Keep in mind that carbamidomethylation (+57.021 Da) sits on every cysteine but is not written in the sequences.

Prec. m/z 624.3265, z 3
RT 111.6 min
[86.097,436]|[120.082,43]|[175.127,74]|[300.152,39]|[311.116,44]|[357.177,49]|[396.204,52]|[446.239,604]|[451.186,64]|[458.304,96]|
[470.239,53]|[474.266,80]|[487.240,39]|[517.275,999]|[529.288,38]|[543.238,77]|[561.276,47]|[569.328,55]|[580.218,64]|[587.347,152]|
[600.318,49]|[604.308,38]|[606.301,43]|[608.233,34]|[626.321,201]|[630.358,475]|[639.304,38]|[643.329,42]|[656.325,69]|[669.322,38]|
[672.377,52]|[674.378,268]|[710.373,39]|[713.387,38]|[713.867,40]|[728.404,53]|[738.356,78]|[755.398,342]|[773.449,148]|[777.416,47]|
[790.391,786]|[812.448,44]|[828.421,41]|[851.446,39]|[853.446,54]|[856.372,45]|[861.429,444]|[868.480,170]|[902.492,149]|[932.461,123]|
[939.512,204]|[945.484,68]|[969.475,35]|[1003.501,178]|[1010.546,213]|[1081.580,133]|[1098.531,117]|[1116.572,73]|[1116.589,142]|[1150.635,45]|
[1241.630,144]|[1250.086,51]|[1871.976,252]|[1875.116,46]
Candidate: GELNELVLAAACIAGVDR
P(correct): 45%
Alternative assignments: GEINELVLAAACIAGVDR, probability 45%; GEINEIVLAAACIAGVDR, probability 5%
Measured neutral mass: 1869.958 Da
Peak identities (first sequence):
[86.097,436] = Imm-L/I|[120.082,43] = ?|[175.127,74] = ?|[300.152,39] = b3|[311.116,44] = ?|[357.177,49] = internal ELN|[396.204,52] = ?|[446.239,604] = y4|[451.186,64] = ?|[458.304,96] = ?|
[470.239,53] = ?|[474.266,80] = ?|[487.240,39] = ?|[517.275,999] = y5|[529.288,38] = ?|[543.238,77] = b5|[561.276,47] = ?|[569.328,55] = ?|[580.218,64] = ?|[587.347,152] = ?|
[600.318,49] = ?|[604.308,38] = ?|[606.301,43] = ?|[608.233,34] = ?|[626.321,201] = ?|[630.358,475] = y6|[639.304,38] = b6-NH3|[643.329,42] = ?|[656.325,69] = b6|[669.322,38] = ?|
[672.377,52] = ?|[674.378,268] = ?|[710.373,39] = ?|[713.387,38] = ?|[713.867,40] = ?|[728.404,53] = ?|[738.356,78] = b7-NH3|[755.398,342] = b7|[773.449,148] = ?|[777.416,47] = y15-H2O²⁺|
[790.391,786] = y7|[812.448,44] = ?|[828.421,41] = ?|[851.446,39] = b8-NH3|[853.446,54] = ?|[856.372,45] = ?|[861.429,444] = y8|[868.480,170] = b8|[902.492,149] = ?|[932.461,123] = y9|
[939.512,204] = b9|[945.484,68] = ?|[969.475,35] = ?|[1003.501,178] = y10|[1010.546,213] = b10|[1081.580,133] = b11|[1098.531,117] = ?|[1116.572,73] = ?|[1116.589,142] = y11|[1150.635,45] = ?|
[1241.630,144] = b12|[1250.086,51] = ?|[1871.976,252] = ?|[1875.116,46] = ?

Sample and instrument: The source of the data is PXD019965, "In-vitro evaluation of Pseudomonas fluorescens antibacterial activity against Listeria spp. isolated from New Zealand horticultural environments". This sample is of Pseudomonas fluorescens origin. Sample conditions: material: cells; medium: BHI broth; time: 24 h growth; extract: whole-cell lysate, tryptic digest. Enzyme used for proteolysis: trypsin. For these measurements the instrument was TripleTOF 6600.